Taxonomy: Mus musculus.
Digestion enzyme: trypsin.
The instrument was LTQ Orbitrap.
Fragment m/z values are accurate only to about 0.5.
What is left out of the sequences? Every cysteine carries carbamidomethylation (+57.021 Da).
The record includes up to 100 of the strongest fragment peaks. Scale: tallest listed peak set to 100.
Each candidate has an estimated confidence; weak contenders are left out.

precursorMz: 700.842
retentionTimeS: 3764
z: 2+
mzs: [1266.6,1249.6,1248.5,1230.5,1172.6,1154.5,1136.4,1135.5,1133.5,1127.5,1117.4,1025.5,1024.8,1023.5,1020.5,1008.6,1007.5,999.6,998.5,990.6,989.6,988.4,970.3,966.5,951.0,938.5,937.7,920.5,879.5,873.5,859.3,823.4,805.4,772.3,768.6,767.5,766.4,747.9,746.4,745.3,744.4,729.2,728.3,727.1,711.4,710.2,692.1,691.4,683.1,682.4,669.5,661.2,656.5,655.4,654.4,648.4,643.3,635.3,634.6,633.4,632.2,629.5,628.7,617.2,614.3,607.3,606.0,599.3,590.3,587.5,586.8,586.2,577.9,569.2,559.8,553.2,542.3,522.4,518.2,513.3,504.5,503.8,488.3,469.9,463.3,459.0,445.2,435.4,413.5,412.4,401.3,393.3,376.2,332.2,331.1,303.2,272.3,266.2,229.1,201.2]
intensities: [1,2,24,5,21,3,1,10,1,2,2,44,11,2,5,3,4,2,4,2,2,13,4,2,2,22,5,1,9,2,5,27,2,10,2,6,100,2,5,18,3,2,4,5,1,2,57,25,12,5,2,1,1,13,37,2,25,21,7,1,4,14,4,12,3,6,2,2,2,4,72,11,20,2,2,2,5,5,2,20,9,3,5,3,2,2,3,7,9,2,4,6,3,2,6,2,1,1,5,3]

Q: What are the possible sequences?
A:
#1 DLFSDGHSEFLK(+6.02): 0.99

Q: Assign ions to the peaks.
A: 201.2 -> a2 | 229.1 -> b2 | 266.2 -> y2 | 376.2 -> b3 | 412.4 -> y7(2+) | 413.5 -> y3 | 435.4 -> a4 | 445.2 -> b4-H2O | 463.3 -> b4 | 469.9 -> y8(2+) | 504.5 -> y9-H2O(2+) | 513.3 -> y9(2+) | 542.3 -> y4 | 577.9 -> y10-H2O(2+) | 586.8 -> y10(2+) | 607.3 -> a6 | 617.2 -> b6-H2O | 629.5 -> y5 | 635.3 -> b6 | 643.3 -> y11(2+) | 692.1 -> prec-H2O(2+) | 744.4 -> a7 | 766.4 -> y6 | 767.5 -> y6+i | 772.3 -> b7 | 805.4 -> y7-H2O | 823.4 -> y7 | 859.3 -> b8 | 938.5 -> y8 | 970.3 -> b9-H2O | 988.4 -> b9 | 989.6 -> b9+i | 1007.5 -> y9-H2O | 1025.5 -> y9 | 1135.5 -> b10 | 1136.4 -> b10+i | 1154.5 -> y10-H2O | 1172.6 -> y10 | 1230.5 -> b11-H2O | 1248.5 -> b11 | 1249.6 -> b11+i

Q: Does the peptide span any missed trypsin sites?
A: It has none.

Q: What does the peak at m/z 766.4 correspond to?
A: The ion y6 gives the peak at m/z 766.4; it corresponds to the last 6 residues (HSEFLK), charge 1+.